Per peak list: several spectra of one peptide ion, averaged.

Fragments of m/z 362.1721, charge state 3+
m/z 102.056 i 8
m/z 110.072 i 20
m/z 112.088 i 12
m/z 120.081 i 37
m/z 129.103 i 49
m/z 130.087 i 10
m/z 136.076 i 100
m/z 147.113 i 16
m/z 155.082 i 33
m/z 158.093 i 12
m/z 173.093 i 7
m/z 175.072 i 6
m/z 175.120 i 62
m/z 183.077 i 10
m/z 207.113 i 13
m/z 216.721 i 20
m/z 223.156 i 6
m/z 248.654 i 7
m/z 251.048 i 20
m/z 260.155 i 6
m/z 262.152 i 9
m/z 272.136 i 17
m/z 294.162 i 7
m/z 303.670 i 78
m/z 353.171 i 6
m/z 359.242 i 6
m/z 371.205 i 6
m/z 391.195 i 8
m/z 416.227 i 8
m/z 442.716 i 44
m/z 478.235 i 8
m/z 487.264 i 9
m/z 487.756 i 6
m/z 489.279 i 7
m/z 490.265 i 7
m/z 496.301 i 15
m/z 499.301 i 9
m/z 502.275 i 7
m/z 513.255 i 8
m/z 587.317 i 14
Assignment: EAYDSSTRR
Estimated probability: 99%
Elemental formula: C43H69N15O18
Intensity explained: 49%
Backbone bonds with an ion: 5 of 8
From protein: GTPase Der (der, P0A6P5)
Organism: Escherichia coli
Explained peaks: 175.120: y1, 260.155: y4 2+, 303.670: y5 2+, 442.716: y7 2+, 478.235: y8 2+, 158.093: y1-NH3, 502.275: y4-NH3, 183.077: b2-H2O, 102.056: a1, 173.093: a2, 175.072: internal SS, 112.088: imm R-NH3, 136.076: imm Y

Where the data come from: Material from Escherichia coli was analysed. Fragmentation | HCD.